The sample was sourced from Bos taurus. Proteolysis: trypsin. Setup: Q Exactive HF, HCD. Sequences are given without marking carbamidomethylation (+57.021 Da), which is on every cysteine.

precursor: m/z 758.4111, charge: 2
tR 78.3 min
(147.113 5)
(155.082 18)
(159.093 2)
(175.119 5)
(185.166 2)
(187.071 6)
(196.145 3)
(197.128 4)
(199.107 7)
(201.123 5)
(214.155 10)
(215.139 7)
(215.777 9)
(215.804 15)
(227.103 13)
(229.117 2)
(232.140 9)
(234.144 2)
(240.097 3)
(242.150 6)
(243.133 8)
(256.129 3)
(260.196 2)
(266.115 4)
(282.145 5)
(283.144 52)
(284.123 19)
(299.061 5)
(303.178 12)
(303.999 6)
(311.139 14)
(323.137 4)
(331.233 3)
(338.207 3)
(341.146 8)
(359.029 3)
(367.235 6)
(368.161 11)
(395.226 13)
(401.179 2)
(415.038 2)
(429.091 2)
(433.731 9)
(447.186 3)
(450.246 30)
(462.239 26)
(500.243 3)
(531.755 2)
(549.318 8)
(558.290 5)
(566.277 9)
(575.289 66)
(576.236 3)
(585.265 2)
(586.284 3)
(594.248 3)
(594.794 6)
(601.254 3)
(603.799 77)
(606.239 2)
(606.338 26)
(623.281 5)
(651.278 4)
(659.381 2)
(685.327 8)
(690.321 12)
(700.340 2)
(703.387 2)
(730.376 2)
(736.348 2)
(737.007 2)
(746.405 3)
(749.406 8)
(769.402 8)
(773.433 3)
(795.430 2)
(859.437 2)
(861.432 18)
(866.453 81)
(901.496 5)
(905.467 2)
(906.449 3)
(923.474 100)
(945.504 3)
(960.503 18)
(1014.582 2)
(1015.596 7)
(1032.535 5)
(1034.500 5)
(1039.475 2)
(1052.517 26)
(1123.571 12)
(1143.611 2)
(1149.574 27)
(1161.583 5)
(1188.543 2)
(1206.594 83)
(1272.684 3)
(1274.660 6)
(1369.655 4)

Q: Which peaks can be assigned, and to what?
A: b8-18 at 923.474, y4 at 462.239, a2 at 214.155, prec-18(2+) at 749.406, b2 at 242.150, y11 at 1274.660, y5-17 at 558.290, y1 at 147.113, y9 at 1032.535, y10 at 1161.583, b3-17 at 338.207, y8 at 945.504, b7-18 at 795.430, b6 at 700.340, y6 at 703.387, y2 at 234.144

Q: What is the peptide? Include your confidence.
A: QILESELQIPMSK - near certain, 99%
Probable second peptide in the scan: FYGPEGPYGVFAGR [z=2] - y1 at 175.119, y2 at 232.140, y3 at 303.178, b2 at 311.139, b3 at 368.161, y4 at 450.246, y6 at 606.338, b6 at 651.278, y7 at 769.402, y8 at 866.453, y10 at 1052.517, y11 at 1149.574, y12 at 1206.594, y13 at 1369.655